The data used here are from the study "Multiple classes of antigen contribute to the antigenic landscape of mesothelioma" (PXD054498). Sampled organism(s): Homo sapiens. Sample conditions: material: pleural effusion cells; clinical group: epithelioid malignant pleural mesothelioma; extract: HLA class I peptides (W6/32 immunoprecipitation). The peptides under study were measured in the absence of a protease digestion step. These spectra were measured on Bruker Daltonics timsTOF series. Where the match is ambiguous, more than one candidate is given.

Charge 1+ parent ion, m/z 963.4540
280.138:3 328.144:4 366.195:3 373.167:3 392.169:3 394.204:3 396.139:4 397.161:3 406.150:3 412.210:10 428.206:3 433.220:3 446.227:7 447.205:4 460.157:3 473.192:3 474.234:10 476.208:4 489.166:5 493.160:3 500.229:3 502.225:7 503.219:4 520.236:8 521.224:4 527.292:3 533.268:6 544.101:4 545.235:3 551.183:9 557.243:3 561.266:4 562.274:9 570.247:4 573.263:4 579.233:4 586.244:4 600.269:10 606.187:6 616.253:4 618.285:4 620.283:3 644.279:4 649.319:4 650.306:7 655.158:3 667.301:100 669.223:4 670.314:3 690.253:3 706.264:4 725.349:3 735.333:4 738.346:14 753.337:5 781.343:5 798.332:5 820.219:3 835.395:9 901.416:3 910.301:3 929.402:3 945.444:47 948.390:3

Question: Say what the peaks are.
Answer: 473.192 y4, 570.247 y5, 667.301 y6, 738.346 y7, 835.395 y8, 394.204 b4, 474.234 b5-NH3, 561.266 b6-NH3, 618.285 b7-NH3, 781.343 b8-NH3, 945.444 precursor-H2O, 502.225 internal-PPSGY

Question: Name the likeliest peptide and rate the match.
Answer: QPAPPSGYF, 0.99

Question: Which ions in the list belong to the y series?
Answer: y4, y5, y6, y7 and y8.

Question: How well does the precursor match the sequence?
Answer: The calculated m/z is 963.4571, so the error is -3.2 ppm.